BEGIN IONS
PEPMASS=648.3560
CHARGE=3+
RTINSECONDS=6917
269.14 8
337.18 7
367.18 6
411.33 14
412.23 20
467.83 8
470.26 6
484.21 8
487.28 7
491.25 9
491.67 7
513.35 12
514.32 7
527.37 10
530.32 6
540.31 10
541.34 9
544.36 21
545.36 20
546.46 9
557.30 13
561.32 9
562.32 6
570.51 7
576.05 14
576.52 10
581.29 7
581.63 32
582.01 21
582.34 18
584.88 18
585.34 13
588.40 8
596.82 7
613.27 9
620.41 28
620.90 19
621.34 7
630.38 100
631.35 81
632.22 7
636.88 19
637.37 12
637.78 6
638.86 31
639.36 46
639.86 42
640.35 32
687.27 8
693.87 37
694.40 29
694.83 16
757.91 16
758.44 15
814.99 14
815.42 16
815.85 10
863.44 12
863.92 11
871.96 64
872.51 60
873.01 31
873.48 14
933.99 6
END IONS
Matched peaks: y(5)++ 467.83, y(7)++ 584.88, y(8)++ 620.41, y(9)++ 693.87, y(10)++ 757.91, y(11)++ 815.42, y(12)++ 871.96, y(12)+++ 581.63, b(5) 557.30, b(4)-NH3 412.23, b(5)-NH3 540.31, b(6)-NH3 687.27, y(4)++ or b(4)-H2O 411.33
Proposed peptide: SLNNQFASFIDK[iTRAQ8plex]VR
ID confidence: confident
PTMs: an iTRAQ 8-plex tag on K12 | Monoisotopic mass: 1942.0579 Da | Mass error: -6.0 ppm | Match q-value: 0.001 | Protein match: Keratin, type II cytoskeletal 1 (KRT1, P04264)

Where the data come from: Species sampled: Homo sapiens. Sample conditions: material: brain frontal lobe extract; clinical group: non-dementia postmortem; extract: streptavidin affinity capture eluate with biotinylated somatostatin peptide baits; mixed baits: SST28, SST14, SST14Δ7–10 control. The protease here was trypsin. The spectra come from Orbitrap Fusion ETD, and fragmentation was by CID. Fragments were measured at unit resolution, so match them within 0.5 m/z.